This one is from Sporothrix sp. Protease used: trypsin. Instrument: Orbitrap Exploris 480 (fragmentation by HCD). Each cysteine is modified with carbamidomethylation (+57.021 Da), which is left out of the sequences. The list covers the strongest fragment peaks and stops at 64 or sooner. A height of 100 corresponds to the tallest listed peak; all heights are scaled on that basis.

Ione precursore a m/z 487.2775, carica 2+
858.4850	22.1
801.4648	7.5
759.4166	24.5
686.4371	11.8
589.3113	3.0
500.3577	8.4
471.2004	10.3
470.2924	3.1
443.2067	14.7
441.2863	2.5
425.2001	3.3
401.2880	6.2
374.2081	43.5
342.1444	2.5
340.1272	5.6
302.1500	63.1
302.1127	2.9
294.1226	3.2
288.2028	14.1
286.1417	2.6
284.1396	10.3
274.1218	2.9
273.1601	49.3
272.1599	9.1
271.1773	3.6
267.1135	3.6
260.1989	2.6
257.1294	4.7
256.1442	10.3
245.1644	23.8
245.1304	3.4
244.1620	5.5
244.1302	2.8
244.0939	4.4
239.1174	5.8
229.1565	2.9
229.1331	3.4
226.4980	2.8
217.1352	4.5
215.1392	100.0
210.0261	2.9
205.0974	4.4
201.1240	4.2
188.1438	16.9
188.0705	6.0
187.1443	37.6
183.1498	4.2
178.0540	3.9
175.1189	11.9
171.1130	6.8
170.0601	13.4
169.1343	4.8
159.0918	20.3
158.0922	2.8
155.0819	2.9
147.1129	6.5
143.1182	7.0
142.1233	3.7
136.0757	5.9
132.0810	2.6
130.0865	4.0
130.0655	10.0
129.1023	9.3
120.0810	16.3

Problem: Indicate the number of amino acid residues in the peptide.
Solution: 8 amino acid residues.

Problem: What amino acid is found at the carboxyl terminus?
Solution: R, that is, arginine.

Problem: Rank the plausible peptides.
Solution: {"TIGLWDLR": "very likely"}

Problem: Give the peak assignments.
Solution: 215.1392 (b2); 187.1443 (a2); 759.4166 (y6); 159.0918 (imm(W)); 288.2028 (y2); 175.1189 (y1); 272.1599 (b3); 244.1620 (a3); 271.1773 (y2-17); 589.3113 (y4); 158.0922 (y1-17)

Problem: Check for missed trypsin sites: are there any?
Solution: No missed cleavages.